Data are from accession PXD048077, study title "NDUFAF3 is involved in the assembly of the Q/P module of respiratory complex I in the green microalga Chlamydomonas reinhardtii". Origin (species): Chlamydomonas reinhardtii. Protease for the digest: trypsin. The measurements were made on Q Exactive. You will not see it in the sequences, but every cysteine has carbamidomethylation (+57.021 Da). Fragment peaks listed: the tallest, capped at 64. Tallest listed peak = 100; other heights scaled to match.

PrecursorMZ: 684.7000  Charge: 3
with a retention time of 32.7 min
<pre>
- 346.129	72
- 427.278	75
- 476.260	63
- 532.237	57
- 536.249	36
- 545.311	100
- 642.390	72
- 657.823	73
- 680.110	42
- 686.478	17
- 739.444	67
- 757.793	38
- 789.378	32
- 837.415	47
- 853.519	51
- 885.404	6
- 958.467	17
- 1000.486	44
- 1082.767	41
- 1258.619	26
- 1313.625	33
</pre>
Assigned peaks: 642.39 y6, 739.44 y7 +P, 532.24 b5, 789.38 b7 +KE, 1313.63 b12
Match: AEYPAKEADPQLPPLTGVR [60%] or other [40%]
Precursor neutral mass: 2051.078 Da